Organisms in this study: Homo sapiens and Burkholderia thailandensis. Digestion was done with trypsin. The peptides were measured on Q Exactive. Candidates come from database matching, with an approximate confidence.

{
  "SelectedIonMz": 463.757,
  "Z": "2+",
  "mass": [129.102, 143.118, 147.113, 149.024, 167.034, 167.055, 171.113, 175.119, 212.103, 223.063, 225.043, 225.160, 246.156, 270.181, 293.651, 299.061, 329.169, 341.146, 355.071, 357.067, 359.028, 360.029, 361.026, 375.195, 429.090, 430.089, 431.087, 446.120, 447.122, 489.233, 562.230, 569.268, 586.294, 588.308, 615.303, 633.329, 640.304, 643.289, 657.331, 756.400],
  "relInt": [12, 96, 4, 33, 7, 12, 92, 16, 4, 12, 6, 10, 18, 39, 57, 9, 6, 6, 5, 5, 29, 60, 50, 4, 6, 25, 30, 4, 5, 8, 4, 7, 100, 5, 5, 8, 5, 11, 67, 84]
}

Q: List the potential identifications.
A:
1) AVVAPNEAR, 99%

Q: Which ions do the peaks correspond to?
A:
ion	m/z
y1	175.119
y2	246.156
y3	375.195
y5	586.294
y5^2+	293.651
y6	657.331
y6^2+	329.169
y7	756.400
b2	171.113
b3	270.181
y5-NH3	569.268
y6-NH3	640.304
a2	143.118
int. PN	212.103
int. PNE	341.146